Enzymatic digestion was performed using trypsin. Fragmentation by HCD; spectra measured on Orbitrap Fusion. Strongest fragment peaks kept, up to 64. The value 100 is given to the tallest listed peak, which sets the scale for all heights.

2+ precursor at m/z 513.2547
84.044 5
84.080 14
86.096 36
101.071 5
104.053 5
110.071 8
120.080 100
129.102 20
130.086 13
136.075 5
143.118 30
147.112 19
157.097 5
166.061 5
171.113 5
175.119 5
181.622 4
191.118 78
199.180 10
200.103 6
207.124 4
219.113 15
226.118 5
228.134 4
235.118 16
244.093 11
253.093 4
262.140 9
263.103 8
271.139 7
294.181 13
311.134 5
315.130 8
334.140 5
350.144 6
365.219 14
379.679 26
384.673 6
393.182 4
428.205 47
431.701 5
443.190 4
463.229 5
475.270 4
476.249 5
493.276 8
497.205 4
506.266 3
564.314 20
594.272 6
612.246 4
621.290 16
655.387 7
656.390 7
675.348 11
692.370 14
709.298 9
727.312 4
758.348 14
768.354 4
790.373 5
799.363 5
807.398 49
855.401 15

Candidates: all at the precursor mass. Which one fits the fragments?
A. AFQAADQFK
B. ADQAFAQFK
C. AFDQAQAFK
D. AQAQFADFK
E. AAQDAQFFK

Chosen: C (AFDQAQAFK). How many b and y ions does each candidate match? 4 for A, 4 for B, 9 for C, 4 for D and 3 for E.

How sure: 99%
Annotation: Imm-F 120.080 | a2 191.118 | y7 807.398 | y1-H2O 129.102 | y5 564.314 | y1 147.112 | b2 219.113 | y3 365.219 | y6 692.370 | Imm-K-NH3 84.080 | y1-NH3 130.086 | y2 294.181 | internal DQ 244.093 | y6-NH3 675.348 | internal DQA 315.130 | y4 493.276 | internal FD 263.103 | internal AQA 271.139 | internal QA 200.103 | y7-NH3 790.373 | Imm-Q-NH3 84.044 | Imm-Q 101.071 | b3 334.140 | y4-NH3 476.249 | internal DQAQ 443.190 | y4-H2O 475.270